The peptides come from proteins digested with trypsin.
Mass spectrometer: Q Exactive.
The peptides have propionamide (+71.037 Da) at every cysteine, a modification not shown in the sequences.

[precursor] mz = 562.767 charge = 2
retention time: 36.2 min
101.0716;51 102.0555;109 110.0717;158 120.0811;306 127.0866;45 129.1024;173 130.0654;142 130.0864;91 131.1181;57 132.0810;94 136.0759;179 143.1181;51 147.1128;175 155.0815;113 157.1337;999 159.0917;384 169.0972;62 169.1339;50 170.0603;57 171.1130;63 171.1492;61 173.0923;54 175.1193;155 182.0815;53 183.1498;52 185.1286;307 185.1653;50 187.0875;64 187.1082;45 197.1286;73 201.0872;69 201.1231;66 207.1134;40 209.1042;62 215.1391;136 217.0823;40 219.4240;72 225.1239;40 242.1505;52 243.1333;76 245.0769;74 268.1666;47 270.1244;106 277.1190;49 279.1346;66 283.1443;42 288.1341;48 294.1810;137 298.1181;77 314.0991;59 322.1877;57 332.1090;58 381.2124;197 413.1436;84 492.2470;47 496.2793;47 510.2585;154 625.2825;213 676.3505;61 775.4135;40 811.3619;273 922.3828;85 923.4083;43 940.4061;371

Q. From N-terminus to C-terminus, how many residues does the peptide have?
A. 9 residues long.

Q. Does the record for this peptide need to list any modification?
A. None to report.

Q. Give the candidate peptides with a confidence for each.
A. AIEWDESFK
Match probability: 0.99

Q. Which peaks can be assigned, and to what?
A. a2 157.13, imm. W 159.09, y7 940.41, b2 185.13, imm. F 120.08, y6 811.36, y5 625.28, y3 381.21, y1 147.11, y1-H2O 129.10, y4 510.26, y2 294.18, internal-IE-CO 215.14, imm. E 102.06, y1-NH3 130.09, internal-IE 243.13, internal-DE 245.08, internal-DES-H2O 314.10, internal-DES 332.11, y4-H2O 492.25, internal-ES 217.08, internal-IE-H2O 225.12

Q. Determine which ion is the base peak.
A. m/z 157.1337 is identified as a2, representing the first 2 residues (AI), charge 1+, minus CO.